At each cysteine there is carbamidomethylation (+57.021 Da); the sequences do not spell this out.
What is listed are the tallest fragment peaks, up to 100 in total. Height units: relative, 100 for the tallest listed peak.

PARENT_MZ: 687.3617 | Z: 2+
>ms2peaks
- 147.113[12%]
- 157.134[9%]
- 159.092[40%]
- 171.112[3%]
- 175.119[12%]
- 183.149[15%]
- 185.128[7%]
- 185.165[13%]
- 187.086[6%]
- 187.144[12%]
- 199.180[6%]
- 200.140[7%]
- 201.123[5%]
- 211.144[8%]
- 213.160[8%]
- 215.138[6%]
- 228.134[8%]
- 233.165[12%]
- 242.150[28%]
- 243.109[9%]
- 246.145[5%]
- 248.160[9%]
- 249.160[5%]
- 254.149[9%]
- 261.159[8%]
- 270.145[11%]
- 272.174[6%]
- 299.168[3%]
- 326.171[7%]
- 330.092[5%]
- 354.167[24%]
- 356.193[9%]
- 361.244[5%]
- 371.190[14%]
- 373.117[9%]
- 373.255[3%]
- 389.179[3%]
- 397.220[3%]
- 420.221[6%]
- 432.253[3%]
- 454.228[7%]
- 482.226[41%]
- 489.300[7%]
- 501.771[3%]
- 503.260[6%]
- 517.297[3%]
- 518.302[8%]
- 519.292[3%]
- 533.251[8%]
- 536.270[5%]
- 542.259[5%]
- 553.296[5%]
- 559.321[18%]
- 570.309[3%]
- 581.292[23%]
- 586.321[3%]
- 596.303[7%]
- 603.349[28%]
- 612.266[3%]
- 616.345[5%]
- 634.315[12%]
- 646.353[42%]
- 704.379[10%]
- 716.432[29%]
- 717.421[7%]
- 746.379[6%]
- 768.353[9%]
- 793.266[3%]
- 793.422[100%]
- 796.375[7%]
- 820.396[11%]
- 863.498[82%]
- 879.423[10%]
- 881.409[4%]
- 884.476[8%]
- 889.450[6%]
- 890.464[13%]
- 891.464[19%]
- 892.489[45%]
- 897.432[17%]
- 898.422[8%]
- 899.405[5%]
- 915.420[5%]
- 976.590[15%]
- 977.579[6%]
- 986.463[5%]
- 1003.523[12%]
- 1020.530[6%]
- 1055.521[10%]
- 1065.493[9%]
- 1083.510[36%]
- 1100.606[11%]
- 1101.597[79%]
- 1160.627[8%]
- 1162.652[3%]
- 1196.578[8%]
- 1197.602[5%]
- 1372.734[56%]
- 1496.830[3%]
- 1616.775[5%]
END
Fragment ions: y7 at 793.422, y8 at 892.489, y6 at 646.353, b4 at 482.226, b10-NH3 at 1083.510, b3 at 354.167, b5 at 581.292, y5 at 559.321, int. ELQ at 371.190, y1 at 175.119, y9-NH3 at 1003.523, a4 at 454.228, a3 at 326.171, a5 at 553.296, y3 at 373.255, y9-H2O^2 at 501.771
Sequences that fit:
  [-17.0265]-QELQVFSGEVVR - almost certain
PTMs: cyclisation to pyroglutamate on the N-terminus | Chemical formula: C61H96N16O20 | Backbone bonds with an ion: 7 of 11

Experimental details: Biological source: Arabidopsis thaliana. Sample details: strain: Col-0; material: root; treatment: biotin 150 µM, 1 h; extract: streptavidin pull-down of biotinylated proteins. enzyme=trypsin. Instrument = Q Exactive HF. Multiply charged fragments may be listed at their singly charged m/z, since the data were charge-deconvoluted.